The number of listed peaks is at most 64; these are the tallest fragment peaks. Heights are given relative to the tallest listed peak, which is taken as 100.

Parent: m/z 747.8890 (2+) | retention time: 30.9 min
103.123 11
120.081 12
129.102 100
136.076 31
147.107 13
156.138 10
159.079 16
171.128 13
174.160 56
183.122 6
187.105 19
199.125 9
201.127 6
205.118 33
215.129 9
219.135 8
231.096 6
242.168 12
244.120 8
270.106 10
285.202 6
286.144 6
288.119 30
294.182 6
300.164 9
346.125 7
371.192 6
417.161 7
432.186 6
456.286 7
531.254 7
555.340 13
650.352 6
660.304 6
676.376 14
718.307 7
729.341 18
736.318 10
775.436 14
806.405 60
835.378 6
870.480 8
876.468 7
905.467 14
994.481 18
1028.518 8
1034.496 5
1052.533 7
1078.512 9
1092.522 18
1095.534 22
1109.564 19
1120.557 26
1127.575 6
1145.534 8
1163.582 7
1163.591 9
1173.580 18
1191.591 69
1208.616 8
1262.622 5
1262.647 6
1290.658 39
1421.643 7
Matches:
- LKDVVGYTEDAVVS: secure
Mods: none
Theoretical neutral mass: 1493.7613 Da
Precursor mass error: +1.4 ppm
Backbone bonds with an ion: 5 of 13
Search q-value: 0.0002
Order not fixed by the main ion series: L1-V4, V5-Y7, T8-D10, V13-S14
What each peak is:
103.123 11 unknown
120.081 12 unknown
129.102 100 unknown
136.076 31 immonium Y
147.107 13 unknown
156.138 10 unknown
159.079 16 unknown
171.128 13 unknown
174.160 56 unknown
183.122 6 unknown
187.105 19 y2-18
199.125 9 unknown
201.127 6 unknown
205.118 33 y2
215.129 9 unknown
219.135 8 unknown
231.096 6 unknown
242.168 12 unknown
244.120 8 unknown
270.106 10 unknown
285.202 6 unknown
286.144 6 unknown
288.119 30 unknown
294.182 6 unknown
300.164 9 unknown
346.125 7 int. TED
371.192 6 int. DVVG
417.161 7 int. TEDA
432.186 6 unknown
456.286 7 b4
531.254 7 unknown
555.340 13 unknown
650.352 6 unknown
660.304 6 unknown
676.376 14 unknown
718.307 7 unknown
729.341 18 unknown
736.318 10 unknown
775.436 14 b7
806.405 60 unknown
835.378 6 unknown
870.480 8 unknown
876.468 7 unknown
905.467 14 unknown
994.481 18 unknown
1028.518 8 unknown
1034.496 5 unknown
1052.533 7 unknown
1078.512 9 unknown
1092.522 18 unknown
1095.534 22 unknown
1109.564 19 unknown
1120.557 26 b10
1127.575 6 unknown
1145.534 8 unknown
1163.582 7 unknown
1163.591 9 a11
1173.580 18 b11-18
1191.591 69 b11
1208.616 8 unknown
1262.622 5 unknown
1262.647 6 unknown
1290.658 39 b12
1421.643 7 unknown

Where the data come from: Proteins were proteolysed with trypsin.